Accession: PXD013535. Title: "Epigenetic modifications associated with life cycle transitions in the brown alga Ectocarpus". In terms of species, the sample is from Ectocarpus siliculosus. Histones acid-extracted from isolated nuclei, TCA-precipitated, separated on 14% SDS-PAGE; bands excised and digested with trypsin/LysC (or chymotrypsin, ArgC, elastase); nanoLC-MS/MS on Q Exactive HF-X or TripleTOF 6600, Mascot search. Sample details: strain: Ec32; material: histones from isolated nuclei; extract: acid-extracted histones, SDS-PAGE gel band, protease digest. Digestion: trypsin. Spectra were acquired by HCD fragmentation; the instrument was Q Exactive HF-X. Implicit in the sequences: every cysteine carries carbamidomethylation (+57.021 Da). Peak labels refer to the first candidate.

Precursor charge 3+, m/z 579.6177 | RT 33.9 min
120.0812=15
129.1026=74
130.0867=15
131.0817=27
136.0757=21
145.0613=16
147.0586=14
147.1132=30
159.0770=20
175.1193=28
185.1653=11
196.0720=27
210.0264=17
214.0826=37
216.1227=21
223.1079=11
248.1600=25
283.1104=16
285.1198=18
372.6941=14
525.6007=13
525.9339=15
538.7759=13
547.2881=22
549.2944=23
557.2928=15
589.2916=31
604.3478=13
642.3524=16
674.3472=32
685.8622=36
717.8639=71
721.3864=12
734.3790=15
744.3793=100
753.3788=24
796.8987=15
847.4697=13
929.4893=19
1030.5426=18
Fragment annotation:
y1 175.12
y6 744.38
y6++ 372.69
y8 929.49
y9 1030.54
y10++ 589.29
y12++ 674.35
y13++ 717.86
y14++ 753.38
y15++ 796.90
b2 145.06
y10-CH4SO++ 557.29
y12-CH4SO++ 642.35
y13-CH4SO++ 685.86
y14-CH4SO++ 721.39
b3-H2O 214.08
b4-H2O 285.12
internal SA-CO 131.08
internal SA 159.08
Proposed peptide: GSSASGIM(ox)TGKPSWAQR
Match confidence: 99%
Elemental formula: C72H117N23O25S; Calculated mass: 1735.8312 Da; Mass error: +0.1 ppm; Bond coverage: 9 of 16; From protein: Secondary thiamine-phosphate synthase enzyme (Esi_0301_0009, D8LKN8); Residues: 5-21; Taxon: Ectocarpus siliculosus; Measured neutral mass: 1735.831 Da; Order taken from the database: G1-S2, G6-I7, G10-K11, P12-Q16